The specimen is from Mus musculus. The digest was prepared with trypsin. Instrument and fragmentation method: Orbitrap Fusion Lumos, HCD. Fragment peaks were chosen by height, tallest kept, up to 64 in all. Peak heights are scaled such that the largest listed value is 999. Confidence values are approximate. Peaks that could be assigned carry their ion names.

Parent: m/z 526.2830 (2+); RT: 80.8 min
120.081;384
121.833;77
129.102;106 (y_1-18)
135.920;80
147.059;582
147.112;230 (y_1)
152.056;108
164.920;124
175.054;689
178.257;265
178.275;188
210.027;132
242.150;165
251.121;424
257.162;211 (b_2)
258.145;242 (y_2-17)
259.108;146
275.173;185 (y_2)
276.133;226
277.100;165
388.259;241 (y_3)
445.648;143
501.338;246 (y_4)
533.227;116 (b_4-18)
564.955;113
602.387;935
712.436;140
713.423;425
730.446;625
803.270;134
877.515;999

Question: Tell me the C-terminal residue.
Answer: It is lysine (K).

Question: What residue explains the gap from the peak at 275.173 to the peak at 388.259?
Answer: Between the peaks lies a gap of 113.086, matching leucine or isoleucine (L/I), for which the residue mass is 113.084.

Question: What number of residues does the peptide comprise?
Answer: 8 residues.

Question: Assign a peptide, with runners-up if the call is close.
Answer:
1) KQM(ox)M(ox)LLQK, probability 99%

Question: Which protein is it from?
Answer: GRIP and coiled-coil domain-containing protein 2 (Gcc2, Q8CHG3), residues 35 to 42.